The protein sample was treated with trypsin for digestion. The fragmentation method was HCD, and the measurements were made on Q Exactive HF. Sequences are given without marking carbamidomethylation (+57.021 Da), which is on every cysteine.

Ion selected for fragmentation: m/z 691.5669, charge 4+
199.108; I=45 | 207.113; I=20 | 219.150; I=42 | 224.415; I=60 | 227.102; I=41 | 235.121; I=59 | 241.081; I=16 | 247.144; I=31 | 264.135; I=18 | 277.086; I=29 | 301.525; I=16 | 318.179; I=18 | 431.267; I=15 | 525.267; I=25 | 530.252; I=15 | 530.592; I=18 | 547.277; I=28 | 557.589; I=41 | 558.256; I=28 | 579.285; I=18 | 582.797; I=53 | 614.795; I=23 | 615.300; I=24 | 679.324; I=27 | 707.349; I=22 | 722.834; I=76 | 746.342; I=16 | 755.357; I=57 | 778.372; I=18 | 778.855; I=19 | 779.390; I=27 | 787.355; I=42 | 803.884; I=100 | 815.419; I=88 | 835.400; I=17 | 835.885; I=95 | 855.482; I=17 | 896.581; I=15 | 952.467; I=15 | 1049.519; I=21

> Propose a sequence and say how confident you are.
FVALM[Oxidation]EAGEEPESEAAM[Oxidation]AAAEEHRR
Assignment confidence: almost certain, 99%

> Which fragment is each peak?
579.29 y(10)^2; 614.80 y(11)^2; 679.32 y(12)^2; 722.83 y(13)^2; 787.36 y(14)^2; 835.89 y(15)^2; 557.59 y(15)^3; 247.14 b(2); 318.18 b(3); 431.27 b(4); 707.35 b(6); 778.37 b(7); 835.40 b(8); 779.39 y(6)-H2O; 547.28 y(10)-CH4SO^2; 582.80 y(11)-CH4SO^2; 755.36 y(14)-CH4SO^2; 778.86 y(14)-NH3^2; 803.88 y(15)-CH4SO^2; 219.15 a(2); 615.30 y(11)^2 isotope

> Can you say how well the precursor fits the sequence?
m/z calculated: 691.5642. Resulting error: +3.9 ppm.

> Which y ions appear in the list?
y10, y11, y12, y13, y14 and y15.

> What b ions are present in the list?
b2, b3, b4, b6, b7 and b8.

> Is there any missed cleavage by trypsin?
Yes; the enzyme missed 1, after R24.